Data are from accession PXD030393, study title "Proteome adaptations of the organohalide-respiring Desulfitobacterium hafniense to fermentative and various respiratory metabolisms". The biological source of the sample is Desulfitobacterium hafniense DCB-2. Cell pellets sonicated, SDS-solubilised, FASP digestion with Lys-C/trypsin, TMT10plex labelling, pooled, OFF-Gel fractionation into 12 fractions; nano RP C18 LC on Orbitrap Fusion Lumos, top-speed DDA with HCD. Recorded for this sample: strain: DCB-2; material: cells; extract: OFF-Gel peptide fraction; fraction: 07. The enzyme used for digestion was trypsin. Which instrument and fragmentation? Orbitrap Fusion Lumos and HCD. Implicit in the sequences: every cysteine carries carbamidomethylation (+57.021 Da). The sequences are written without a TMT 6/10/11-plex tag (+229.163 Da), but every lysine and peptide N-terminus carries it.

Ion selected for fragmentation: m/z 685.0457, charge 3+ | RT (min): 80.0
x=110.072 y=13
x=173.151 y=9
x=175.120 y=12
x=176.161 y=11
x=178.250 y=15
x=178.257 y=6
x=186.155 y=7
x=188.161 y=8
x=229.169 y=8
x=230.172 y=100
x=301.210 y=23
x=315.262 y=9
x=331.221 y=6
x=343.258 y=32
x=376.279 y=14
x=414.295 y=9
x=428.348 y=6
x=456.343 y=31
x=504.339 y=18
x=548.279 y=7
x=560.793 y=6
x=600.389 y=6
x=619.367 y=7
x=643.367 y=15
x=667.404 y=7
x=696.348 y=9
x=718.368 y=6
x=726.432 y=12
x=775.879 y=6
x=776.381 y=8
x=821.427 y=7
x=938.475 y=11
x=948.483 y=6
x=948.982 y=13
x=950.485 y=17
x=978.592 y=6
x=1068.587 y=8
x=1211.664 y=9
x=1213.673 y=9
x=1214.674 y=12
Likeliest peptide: YDTSIEHGAHIAQLLR [90%]
Mods: only the fixed ones | Chemical formula: C88[13C]4H146N25[15N]O27 | Organism: Desulfitobacterium hafniense
Matched peaks:
110.072 Imm-H
175.120 y1
230.172 cleaved tag
600.389 y5
696.348 b4
718.368 b11-H2O 2+
938.475 b6
978.592 y9